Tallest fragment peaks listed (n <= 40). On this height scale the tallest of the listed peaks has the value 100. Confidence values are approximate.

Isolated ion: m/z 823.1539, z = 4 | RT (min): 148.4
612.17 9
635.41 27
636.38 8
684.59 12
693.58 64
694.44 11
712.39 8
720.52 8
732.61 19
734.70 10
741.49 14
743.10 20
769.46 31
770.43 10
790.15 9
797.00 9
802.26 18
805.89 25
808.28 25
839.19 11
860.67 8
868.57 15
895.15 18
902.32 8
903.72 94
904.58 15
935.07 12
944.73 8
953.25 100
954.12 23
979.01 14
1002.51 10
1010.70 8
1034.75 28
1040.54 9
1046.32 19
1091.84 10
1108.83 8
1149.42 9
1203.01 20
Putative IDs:
1. SGLVHISEVADNYVENVEEHLSVGDEVDVK[Label:13C(6)15N(2)]	almost certain, 99%
Formula: C135[13C]6H221N35[15N]2O53 | Precursor mass error: -0.4 ppm | Bond coverage: 10 of 29 | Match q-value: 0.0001 | Protein's organism: Staphylococcus aureus | Order taken from the database: S1-A10, N16-V17, E18-S22, D25-K30
What each peak is:
y17²⁺	953.25
y16²⁺	903.72
b13²⁺	693.58
y7	769.46
b22³⁺	808.28
b14²⁺	743.10
y13²⁺	732.61
y8	868.57
y15²⁺	839.19
y19²⁺	1091.84
y7 isotope	770.43
b12²⁺	612.17
y20²⁺	1149.42
b11	1108.83
y6	712.39

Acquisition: Organism of origin: Staphylococcus aureus subsp. aureus str. Newman. Digestion protease: trypsin. The technique used to fragment the peptides was CID. Fragment masses are of low resolution, good to about 0.5 m/z.